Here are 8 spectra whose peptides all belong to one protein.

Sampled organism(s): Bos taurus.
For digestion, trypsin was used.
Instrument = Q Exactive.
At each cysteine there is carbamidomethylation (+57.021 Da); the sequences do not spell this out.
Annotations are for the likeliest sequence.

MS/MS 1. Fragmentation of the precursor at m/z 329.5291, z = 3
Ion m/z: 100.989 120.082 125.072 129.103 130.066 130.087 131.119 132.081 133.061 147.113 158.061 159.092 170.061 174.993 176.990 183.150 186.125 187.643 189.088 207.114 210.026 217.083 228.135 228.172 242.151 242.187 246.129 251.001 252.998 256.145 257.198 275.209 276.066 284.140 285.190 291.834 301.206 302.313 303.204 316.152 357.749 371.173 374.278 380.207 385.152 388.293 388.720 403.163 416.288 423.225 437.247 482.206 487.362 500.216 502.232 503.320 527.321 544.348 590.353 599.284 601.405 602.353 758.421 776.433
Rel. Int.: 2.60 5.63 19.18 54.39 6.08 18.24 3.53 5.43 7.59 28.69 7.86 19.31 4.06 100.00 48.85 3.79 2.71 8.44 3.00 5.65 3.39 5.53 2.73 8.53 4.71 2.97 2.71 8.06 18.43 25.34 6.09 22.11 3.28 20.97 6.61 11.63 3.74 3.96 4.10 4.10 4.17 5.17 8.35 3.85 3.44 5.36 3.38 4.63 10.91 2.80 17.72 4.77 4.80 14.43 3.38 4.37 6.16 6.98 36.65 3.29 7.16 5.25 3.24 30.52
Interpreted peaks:
147.11  y1
275.21  y2
374.28  y3
187.64  y3(2+)
503.32  y4
590.35  y5
776.43  y6
388.72  y6(2+)
437.25  y7(2+)
291.83  y7(3+)
129.10  y1-18
130.09  y1-17
257.20  y2-18
758.42  y6-18
380.21  y6-17(2+)
183.15  a2
316.15  SEV internal
371.17  PWS internal
385.15  WSE-18 internal
403.16  WSE internal
500.22  PWSE internal
502.23  WSEV internal
599.28  PWSEV internal
159.09  imm W
Likeliest peptide: IPWSEVKK 99%

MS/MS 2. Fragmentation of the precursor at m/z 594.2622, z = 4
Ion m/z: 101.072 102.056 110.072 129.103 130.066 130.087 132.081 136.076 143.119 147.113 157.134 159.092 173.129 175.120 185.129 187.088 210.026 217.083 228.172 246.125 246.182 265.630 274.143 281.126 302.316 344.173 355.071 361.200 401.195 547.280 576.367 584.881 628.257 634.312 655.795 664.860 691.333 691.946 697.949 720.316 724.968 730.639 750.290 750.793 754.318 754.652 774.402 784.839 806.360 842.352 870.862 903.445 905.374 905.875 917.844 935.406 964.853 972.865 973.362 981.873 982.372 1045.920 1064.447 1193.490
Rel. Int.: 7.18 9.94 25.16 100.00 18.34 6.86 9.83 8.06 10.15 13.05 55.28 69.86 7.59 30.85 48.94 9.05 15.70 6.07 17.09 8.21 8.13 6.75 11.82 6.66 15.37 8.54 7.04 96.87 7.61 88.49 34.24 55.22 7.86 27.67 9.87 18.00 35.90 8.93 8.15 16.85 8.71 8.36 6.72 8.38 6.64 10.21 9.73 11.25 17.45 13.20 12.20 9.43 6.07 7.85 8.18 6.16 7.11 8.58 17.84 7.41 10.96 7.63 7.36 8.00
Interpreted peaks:
175.12  y1
361.20  y2
547.28  y3
274.14  y3(2+)
634.31  y4
691.33  y5
806.36  y6
935.41  y7
1064.45  y8
1193.49  y9
917.84  y14(2+)
981.87  y15(2+)
1045.92  y16(2+)
730.64  y17(3+)
754.32  y18(3+)
185.13  b2
655.80  b11(2+)
720.32  b12(2+)
784.84  b13(2+)
842.35  b14(2+)
870.86  b15(2+)
344.17  y2-17
265.63  y3-17(2+)
972.87  y15-18(2+)
973.36  y15-17(2+)
905.37  b16-18(2+)
157.13  a2
228.17  VK internal
101.07  imm Q
102.06  imm E
110.07  imm H
159.09  imm W
754.65  y18(3+) 13C
905.88  b16-18(2+) 13C
982.37  y15(2+) 13C
Likeliest peptide: LAVKQDCNDHEEEDGSWWR 99%

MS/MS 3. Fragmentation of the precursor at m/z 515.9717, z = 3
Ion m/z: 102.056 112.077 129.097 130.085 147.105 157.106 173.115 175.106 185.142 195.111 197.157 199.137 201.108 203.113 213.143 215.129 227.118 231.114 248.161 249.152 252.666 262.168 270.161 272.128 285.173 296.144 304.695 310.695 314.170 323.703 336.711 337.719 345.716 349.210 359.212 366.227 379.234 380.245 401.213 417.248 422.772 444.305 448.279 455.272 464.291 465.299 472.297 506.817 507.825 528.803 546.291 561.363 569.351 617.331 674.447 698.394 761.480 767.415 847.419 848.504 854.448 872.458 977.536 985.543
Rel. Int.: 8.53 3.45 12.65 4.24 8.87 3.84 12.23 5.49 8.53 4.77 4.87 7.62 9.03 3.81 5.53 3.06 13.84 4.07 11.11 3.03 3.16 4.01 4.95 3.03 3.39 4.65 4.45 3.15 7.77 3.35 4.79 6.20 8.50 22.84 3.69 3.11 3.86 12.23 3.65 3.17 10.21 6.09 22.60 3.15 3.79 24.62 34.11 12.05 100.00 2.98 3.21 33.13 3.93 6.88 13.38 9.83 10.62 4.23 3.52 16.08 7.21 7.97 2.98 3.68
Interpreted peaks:
248.16  y2
349.21  y3
175.11  y3(2+)
448.28  y4
561.36  y5
674.45  y6
761.48  y7
359.21  b3
472.30  b4
569.35  b5
698.39  b6
872.46  b8
985.54  b9
130.09  y1-17
528.80  y10-18(2+)
455.27  b4-17
767.42  b7-18
854.45  b8-18
444.31  a4
102.06  imm E
Likeliest peptide: KVMLPESSLLVTTK 99%

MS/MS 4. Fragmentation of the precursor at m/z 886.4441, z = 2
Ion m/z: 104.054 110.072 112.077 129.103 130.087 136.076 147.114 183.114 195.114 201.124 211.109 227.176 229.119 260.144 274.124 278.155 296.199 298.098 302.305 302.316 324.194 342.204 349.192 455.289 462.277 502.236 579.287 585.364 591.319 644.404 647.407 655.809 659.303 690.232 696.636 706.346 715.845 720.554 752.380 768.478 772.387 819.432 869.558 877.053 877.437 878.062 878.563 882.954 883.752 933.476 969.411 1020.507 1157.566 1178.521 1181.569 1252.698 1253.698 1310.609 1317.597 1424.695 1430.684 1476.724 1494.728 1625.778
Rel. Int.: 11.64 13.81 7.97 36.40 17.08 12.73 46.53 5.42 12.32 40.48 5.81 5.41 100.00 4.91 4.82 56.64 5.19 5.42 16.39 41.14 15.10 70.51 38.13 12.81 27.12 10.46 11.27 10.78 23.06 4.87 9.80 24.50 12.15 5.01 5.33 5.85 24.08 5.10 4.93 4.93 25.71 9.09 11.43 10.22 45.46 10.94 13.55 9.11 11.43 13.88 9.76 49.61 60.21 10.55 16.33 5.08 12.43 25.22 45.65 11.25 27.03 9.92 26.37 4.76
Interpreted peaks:
147.11  y1
278.16  y2
349.19  y3
462.28  y4
591.32  y5
706.35  y6
819.43  y7
933.48  y8
1020.51  y9
1157.57  y10
579.29  y10(2+)
1317.60  y11
659.30  y11(2+)
1430.68  y12
715.85  y12(2+)
772.39  y13(2+)
229.12  b2
342.20  b3
455.29  b4
752.38  b6
1181.57  b10
1310.61  b11
655.81  b11(2+)
1494.73  b13
1625.78  b14
129.10  y1-18
130.09  y1-17
260.14  y2-18
211.11  b2-18
324.19  b3-18
1476.72  b13-18
201.12  a2
877.44  parent-18(2+)
227.18  IL internal
274.12  LC internal
298.10  CH internal
104.05  imm M
110.07  imm H
Likeliest peptide: EVILCHSNLDELAMK 99%

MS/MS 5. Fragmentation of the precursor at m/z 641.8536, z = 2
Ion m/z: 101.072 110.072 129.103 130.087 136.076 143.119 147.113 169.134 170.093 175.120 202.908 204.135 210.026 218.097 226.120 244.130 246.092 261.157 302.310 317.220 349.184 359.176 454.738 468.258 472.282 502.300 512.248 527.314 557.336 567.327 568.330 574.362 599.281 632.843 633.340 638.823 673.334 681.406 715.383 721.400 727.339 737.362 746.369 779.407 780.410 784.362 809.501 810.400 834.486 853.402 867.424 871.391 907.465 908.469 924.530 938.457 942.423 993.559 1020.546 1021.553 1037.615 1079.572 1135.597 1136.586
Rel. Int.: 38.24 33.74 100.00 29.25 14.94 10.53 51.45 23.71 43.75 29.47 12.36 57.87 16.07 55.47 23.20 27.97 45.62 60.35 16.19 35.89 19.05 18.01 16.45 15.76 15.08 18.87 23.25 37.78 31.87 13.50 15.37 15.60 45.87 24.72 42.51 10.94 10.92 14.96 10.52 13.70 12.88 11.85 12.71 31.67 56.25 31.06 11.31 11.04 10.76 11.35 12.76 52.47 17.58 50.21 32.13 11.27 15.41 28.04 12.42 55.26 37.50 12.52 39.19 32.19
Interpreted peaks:
147.11  y1
204.14  y2
317.22  y3
681.41  y6
809.50  y7
924.53  y8
1037.62  y9
246.09  b2
359.18  b3
853.40  b7
1079.57  b9
1136.59  b10
129.10  y1-18
130.09  y1-17
218.10  a2
632.84  parent-18(2+)
633.34  parent-17(2+)
110.07  imm H
Likeliest peptide: NMLDKNHLLGK 99%

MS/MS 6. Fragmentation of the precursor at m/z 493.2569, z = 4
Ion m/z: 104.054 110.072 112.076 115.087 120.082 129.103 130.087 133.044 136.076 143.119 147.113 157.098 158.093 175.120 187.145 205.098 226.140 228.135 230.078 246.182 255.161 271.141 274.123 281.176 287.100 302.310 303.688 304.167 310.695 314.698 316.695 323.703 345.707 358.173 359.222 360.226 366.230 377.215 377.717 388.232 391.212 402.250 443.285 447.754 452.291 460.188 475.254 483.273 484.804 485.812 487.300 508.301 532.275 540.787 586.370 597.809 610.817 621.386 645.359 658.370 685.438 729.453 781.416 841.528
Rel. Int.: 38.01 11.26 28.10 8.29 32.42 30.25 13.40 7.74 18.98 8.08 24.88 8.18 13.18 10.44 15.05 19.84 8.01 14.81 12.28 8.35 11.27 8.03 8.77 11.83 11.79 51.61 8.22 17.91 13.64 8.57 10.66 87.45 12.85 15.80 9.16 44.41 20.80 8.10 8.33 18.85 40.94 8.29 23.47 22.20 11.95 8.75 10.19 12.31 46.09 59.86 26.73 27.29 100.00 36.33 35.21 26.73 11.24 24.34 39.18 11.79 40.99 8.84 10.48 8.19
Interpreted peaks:
147.11  y1
246.18  y2
360.23  y4
475.25  y5
532.28  y6
645.36  y7
508.30  b4
621.39  b5
781.42  b6
391.21  b6(2+)
447.75  b7(2+)
483.27  b8(2+)
540.79  b9(2+)
597.81  b10(2+)
129.10  y1-18
130.09  y1-17
230.08  GDG internal
287.10  GDGG internal
460.19  CLAD internal
104.05  imm M
110.07  imm H
133.04  imm C(cam)
Likeliest peptide: RLTHLCLADNMLGDGGVK 99%

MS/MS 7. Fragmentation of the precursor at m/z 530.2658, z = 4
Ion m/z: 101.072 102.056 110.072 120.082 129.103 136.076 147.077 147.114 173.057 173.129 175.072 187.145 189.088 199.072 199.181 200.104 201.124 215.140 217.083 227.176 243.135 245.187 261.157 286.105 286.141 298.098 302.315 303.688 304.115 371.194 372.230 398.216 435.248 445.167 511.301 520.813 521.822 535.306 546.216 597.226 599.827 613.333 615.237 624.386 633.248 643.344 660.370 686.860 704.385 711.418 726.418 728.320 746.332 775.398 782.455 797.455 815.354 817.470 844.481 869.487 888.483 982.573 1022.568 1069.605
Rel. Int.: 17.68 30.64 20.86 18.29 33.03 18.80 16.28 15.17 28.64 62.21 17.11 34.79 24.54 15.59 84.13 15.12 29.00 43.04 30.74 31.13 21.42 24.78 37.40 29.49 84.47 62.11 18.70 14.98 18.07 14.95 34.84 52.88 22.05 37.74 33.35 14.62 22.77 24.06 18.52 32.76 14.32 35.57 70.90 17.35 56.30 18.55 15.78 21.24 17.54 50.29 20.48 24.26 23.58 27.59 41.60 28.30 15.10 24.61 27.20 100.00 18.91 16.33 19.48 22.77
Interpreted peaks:
147.11  y1
261.16  y2
398.22  y3
511.30  y4
624.39  y5
711.42  y6
782.46  y7
869.49  y8
435.25  y8(2+)
982.57  y9
1069.61  y10
535.31  y10(2+)
599.83  y11(2+)
643.34  y12(2+)
686.86  y13(2+)
298.10  b2
445.17  b3
546.22  b4
633.25  b5
746.33  b6
129.10  y1-18
615.24  b5-18
728.32  b6-18
815.35  b7-18
147.08  SS-28 internal
173.13  SL-28 internal
175.07  SS internal
189.09  TS internal
199.07  SE-18 internal
199.18  LL-28 internal
201.12  SL internal
217.08  SE internal
227.18  LL internal
286.11  SSE-18 internal
304.12  SSE internal
102.06  imm E
110.07  imm H
120.08  imm F
Likeliest peptide: CHFTSLSSESLSASLLHNK 99%

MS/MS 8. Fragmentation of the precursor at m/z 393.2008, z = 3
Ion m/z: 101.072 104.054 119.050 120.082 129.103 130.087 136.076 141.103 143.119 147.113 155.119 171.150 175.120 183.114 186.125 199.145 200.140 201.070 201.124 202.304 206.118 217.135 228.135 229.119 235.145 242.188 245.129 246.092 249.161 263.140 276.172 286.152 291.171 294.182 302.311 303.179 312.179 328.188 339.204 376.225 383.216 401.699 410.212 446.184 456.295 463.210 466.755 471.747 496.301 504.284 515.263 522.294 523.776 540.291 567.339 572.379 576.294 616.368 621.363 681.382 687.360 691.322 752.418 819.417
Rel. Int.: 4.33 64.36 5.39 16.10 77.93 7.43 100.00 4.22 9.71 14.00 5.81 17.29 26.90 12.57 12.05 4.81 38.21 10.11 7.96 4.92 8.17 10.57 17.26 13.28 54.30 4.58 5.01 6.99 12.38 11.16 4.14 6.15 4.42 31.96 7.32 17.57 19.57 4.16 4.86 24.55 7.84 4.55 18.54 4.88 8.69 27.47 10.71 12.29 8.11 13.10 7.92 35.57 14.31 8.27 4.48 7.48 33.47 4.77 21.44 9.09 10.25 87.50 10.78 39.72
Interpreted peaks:
175.12  y1
303.18  y2
463.21  y3
576.29  y4
691.32  y5
819.42  y6
410.21  y6(2+)
466.76  y7(2+)
523.78  y8(2+)
246.09  b2
286.15  y2-17
446.18  y3-17
401.70  y6-17(2+)
515.26  y8-17(2+)
101.07  imm Q
104.05  imm M
Likeliest peptide: MNLKDLCQR 99%

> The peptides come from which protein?
NLR family pyrin domain containing 14 (NLRP14, A0A3Q1LRH3).

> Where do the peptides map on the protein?
IPWSEVKK (46-53), MNLKDLCQR (83-91), NMLDKNHLLGK (137-147), KVMLPESSLLVTTK (296-309), EVILCHSNLDELAMK (680-694), RLTHLCLADNMLGDGGVK (847-864), CHFTSLSSESLSASLLHNK (885-903), LAVKQDCNDHEEEDGSWWR (1076-1094).

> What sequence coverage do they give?
That is 113 of 1096 residues, so 10%.